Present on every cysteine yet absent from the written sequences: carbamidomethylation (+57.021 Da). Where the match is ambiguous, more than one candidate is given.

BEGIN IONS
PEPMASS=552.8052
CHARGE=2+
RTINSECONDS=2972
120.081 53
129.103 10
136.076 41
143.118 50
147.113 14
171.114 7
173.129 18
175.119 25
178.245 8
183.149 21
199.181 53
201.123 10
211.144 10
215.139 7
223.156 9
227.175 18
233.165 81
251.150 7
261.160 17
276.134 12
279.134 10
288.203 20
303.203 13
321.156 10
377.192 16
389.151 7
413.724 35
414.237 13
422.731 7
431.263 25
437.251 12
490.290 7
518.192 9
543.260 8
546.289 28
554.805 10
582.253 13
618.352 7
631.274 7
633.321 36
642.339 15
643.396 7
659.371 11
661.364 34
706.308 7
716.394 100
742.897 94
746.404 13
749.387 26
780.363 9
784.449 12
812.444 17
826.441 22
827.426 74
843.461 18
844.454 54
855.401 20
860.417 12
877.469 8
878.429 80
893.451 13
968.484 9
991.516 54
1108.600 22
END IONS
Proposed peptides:
  LFQGLDQGVK: very high, 99%
Modified residues: none
Molecular formula: C50H81N13O15
Monoisotopic mass: 1103.5975 Da
Mass error: -1.5 ppm
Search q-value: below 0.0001
Fragment matches: 120.08 [imm F], 129.10 [y1-H2O], 147.11 [y1], 233.17 [a2], 261.16 [b2], 276.13 [internal FQ], 303.20 [y3], 413.72 [y8-H2O^2+], 414.24 [y4-NH3], 422.73 [y8^2+], 431.26 [y4], 546.29 [y5], 659.37 [y6], 716.39 [y7], 826.44 [y8-H2O], 827.43 [y8-NH3], 844.45 [y8], 991.52 [y9]
Likely interfering peptide: GLYGRPPAPISEEIR (3+), giving 171.11 [b2], 175.12 [y1], 288.20 [y2], 633.32 [y5], 746.40 [y6], 812.44 [b8], 843.46 [y7], 1108.60 [y10]

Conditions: organism=Moorella thermoacetica ATCC 39073. Digest: trypsin. MS2 spectra: HCD, acquired on Orbitrap Fusion Lumos.